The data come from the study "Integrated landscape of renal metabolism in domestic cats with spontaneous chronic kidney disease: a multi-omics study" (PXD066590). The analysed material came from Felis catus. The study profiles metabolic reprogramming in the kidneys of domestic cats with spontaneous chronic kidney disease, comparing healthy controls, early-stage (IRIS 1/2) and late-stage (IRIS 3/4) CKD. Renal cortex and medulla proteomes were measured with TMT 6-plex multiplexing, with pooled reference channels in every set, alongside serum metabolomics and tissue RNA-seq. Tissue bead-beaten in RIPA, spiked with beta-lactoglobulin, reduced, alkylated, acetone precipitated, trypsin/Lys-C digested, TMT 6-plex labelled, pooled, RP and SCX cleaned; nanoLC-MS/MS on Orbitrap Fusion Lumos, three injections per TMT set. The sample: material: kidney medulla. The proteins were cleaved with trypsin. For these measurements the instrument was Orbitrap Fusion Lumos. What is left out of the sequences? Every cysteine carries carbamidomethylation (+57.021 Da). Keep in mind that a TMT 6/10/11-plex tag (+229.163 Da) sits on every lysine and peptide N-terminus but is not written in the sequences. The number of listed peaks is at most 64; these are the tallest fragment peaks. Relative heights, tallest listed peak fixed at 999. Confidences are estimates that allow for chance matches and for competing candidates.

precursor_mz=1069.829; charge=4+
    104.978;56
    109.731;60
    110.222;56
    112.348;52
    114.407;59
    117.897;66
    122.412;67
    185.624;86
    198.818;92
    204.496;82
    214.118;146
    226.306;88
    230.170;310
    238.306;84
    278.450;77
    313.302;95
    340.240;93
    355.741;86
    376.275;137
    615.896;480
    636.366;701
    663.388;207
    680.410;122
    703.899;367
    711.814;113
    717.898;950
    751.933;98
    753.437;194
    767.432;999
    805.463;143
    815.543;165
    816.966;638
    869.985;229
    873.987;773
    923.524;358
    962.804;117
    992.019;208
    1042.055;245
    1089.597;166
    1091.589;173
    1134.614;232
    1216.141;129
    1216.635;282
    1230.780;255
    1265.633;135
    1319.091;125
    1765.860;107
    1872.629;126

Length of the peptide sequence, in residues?
29 residues long.

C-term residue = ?
Lysine (K)

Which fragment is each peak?
376.28 y1+ +K, 663.39 y4+ +GTE, 1230.78 y7+ +PLK, 615.90 y7++, 680.41 y8++ +E, 805.46 y10++ +YS, 869.99 y11++ +E, 992.02 y13++ +ED, 1134.61 y16++ +SVV, 1216.14 y17++ +Y, 815.54 b3+ +DLK, 636.37 b7++, 717.90 b8++ +Y, 767.43 b9++ +V, 816.97 b10++ +V, 873.99 b11++ +N, 923.52 b12++ +V, 1089.60 b15-NH3++, 214.12 VN internal, 230.17 intact tag, 1216.64 y17++ isotope

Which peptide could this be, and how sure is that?
DLKPETEYVVNVYSVVEDEYSEPLKGTEK
Confidence: confident
Could also be: none close

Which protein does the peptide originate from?
Collagen type XII alpha 1 chain (COL12A1, A0ABI7XGY5), residues 1443 to 1471.

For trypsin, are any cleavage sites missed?
1, located after K25.